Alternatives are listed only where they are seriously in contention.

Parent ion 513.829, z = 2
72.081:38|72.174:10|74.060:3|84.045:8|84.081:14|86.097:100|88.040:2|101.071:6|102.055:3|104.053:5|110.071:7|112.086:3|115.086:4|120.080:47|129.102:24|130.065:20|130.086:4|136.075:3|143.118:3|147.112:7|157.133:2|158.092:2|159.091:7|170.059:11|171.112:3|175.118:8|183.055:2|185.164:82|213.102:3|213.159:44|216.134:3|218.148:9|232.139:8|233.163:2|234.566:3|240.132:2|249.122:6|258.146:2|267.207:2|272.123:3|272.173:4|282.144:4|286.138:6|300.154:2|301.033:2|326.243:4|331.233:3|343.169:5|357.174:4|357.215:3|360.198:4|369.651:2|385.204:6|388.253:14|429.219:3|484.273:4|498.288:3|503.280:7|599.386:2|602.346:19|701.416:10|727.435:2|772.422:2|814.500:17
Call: LVLVVDGLAK (0.99)
Modifications: none; Cleavages seen: 8 of 9; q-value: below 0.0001; Protein's organism: Nitrospira moscoviensis; Order not shown by the fragments: L1-V2
Marked peaks: 72.081 -> immonium V, 84.081 -> immonium K-NH3, 86.097 -> immonium L/I, 88.040 -> immonium D, 129.102 -> y1-H2O+, 130.086 -> y1-NH3+, 143.118 -> int GL-CO, 147.112 -> y1+, 171.112 -> int GL, 185.164 -> a2+, 213.159 -> b2+, 218.148 -> y2+, 272.123 -> int VDG, 286.138 -> int DGL, 326.243 -> b3+, 331.233 -> y3+, 357.174 -> int DGLA, 385.204 -> int VDGL, 388.253 -> y4+, 503.280 -> y5+, 602.346 -> y6+, 701.416 -> y7+, 814.500 -> y8+

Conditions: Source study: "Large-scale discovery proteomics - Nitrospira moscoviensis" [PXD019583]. Species: Nitrospira moscoviensis. Sample details: run type: fraction series; strain: M-1; genome: NZ_CP011801.1; material: cells; medium: NOB mineral salts medium with nitrite; setting: membrane bioreactor, steady state; extract: soluble protein fraction, high pH reversed-phase fractionated; fraction: high pH fraction 6. The digest was prepared with trypsin. The mass spectrometer used for acquisition was Q Exactive.